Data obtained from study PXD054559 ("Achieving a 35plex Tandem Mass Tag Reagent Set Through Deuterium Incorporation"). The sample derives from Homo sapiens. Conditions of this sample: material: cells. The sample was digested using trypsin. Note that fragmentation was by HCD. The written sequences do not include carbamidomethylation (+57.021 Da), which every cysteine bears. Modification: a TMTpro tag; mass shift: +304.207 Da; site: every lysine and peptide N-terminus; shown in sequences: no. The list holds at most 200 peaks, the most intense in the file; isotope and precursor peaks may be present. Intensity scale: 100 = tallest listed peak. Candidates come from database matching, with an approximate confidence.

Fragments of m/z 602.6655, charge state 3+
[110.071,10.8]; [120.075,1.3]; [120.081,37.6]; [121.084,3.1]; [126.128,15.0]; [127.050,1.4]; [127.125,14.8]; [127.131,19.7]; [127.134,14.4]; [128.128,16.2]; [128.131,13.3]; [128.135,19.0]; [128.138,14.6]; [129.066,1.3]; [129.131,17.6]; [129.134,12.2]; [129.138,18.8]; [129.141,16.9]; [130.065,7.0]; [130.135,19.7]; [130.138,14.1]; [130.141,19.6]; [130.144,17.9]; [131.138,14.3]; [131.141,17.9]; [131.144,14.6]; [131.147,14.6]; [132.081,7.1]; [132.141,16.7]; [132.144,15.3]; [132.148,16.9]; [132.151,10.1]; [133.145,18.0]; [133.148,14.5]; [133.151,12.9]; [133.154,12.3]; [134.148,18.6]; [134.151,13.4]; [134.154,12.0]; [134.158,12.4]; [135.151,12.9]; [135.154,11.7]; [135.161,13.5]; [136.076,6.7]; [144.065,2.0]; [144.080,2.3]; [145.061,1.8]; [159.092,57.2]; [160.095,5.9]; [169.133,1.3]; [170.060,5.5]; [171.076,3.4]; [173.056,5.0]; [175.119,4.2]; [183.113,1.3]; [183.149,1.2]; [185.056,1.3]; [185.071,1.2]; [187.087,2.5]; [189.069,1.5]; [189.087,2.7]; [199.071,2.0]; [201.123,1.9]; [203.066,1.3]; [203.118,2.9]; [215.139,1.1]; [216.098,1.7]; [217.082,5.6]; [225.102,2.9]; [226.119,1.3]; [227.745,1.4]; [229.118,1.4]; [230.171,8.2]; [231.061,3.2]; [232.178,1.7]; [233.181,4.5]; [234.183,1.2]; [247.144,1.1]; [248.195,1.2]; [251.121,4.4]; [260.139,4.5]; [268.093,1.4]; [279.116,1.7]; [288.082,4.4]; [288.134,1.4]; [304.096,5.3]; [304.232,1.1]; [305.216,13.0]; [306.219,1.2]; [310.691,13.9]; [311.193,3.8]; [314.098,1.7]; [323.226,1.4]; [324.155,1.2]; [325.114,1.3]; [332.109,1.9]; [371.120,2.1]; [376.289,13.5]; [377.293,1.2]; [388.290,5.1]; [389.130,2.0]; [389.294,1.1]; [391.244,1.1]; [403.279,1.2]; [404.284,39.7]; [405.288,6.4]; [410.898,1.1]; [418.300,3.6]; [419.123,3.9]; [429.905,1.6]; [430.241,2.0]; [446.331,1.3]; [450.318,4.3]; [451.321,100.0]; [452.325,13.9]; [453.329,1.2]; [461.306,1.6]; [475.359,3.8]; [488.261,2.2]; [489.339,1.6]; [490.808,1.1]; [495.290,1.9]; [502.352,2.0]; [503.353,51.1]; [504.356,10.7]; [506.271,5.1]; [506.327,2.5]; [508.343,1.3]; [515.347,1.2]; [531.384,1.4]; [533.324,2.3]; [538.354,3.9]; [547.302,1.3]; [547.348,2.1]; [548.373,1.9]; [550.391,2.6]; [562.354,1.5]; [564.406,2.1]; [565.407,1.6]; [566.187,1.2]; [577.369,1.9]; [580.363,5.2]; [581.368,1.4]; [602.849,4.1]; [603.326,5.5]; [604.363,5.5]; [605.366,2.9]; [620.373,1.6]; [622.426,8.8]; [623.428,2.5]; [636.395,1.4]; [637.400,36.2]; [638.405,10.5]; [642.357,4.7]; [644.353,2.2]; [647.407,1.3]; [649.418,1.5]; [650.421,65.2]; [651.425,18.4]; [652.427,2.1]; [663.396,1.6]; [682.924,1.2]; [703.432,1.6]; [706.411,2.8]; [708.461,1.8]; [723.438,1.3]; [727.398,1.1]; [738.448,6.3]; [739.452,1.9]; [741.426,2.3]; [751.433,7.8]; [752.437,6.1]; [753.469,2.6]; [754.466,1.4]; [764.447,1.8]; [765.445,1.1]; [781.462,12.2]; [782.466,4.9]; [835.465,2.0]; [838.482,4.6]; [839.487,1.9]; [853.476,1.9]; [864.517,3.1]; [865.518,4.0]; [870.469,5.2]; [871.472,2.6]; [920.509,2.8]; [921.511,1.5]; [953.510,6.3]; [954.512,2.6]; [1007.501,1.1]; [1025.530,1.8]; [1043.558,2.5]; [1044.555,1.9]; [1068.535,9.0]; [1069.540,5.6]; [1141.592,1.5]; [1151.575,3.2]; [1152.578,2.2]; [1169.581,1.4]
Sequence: VVFMGDDTWK, 99%
Modifications: only the fixed ones
Calculated monoisotopic mass: 1804.9679 Da
Precursor error: +3.8 ppm
Bond coverage: 9 of 9
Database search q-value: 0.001
Organism: Homo sapiens
Measured neutral mass: 1804.975 Da
Order taken from the database: none
Matched peaks: F immonium at 120.081, F immonium 13C at 121.084, reporter ion at 126.128, reporter ion at 127.125, reporter ion at 127.131, reporter ion at 127.134, reporter ion at 128.128, reporter ion at 128.131, reporter ion at 128.135, reporter ion at 128.138, reporter ion at 129.131, reporter ion at 129.134, reporter ion at 129.138, reporter ion at 129.141, reporter ion at 130.135, reporter ion at 130.138, reporter ion at 130.141, reporter ion at 130.144, reporter ion at 131.138, reporter ion at 131.141, reporter ion at 131.144, reporter ion at 131.147, reporter ion at 132.141, reporter ion at 132.144, reporter ion at 132.148, reporter ion at 132.151, reporter ion at 133.145, reporter ion at 133.148, reporter ion at 133.151, reporter ion at 133.154, reporter ion at 134.148, reporter ion at 134.151, reporter ion at 134.154, reporter ion at 134.158, reporter ion at 135.151, reporter ion at 135.154, reporter ion at 135.161, int GD-CO at 145.061, W immonium at 159.092, W immonium 13C at 160.095, int GD at 173.056, int MG at 189.069, int DT-CO at 189.087, int DT-H2O at 199.071, int DD-CO at 203.066, int DT at 217.082, int DD at 231.061, int VF at 247.144, int FM-CO at 251.121, int TW-CO at 260.139, int FM at 279.116, int GDD at 288.082, int TW at 288.134, int MGD at 304.096, intact tag at 305.216, intact tag 13C at 306.219, y2-NH3(2+) at 310.691, y2-NH3(2+) 13C at 311.193, int DDT-H2O at 314.098, int DDT at 332.109, a1 at 376.289, a1 13C at 377.293, int GDDT at 389.130, b1 at 404.284, b1 13C at 405.288, int MGDD at 419.123, y1 at 451.321, y1 13C at 452.325, y1 13C2 at 453.329, a2 at 475.359, b2 at 503.353, b2 13C at 504.356, y2-NH3 at 620.373, a3 at 622.426, a3 13C at 623.428, y2 at 637.400, y2 13C at 638.405, b3 at 650.421, b3 13C at 651.425, b3 13C2 at 652.427, y3 at 738.448, y3 13C at 739.452, a4 at 753.469, a4 13C at 754.466, b4 at 781.462, b4 13C at 782.466, y4-H2O at 835.465, b5 at 838.482, b5 13C at 839.487, y4 at 853.476, b6 at 953.510, b6 13C at 954.512, y6 at 1025.530, b7 at 1068.535, b7 13C at 1069.540, a8 at 1141.592, b8-H2O at 1151.575, b8-H2O 13C at 1152.578, b8 at 1169.581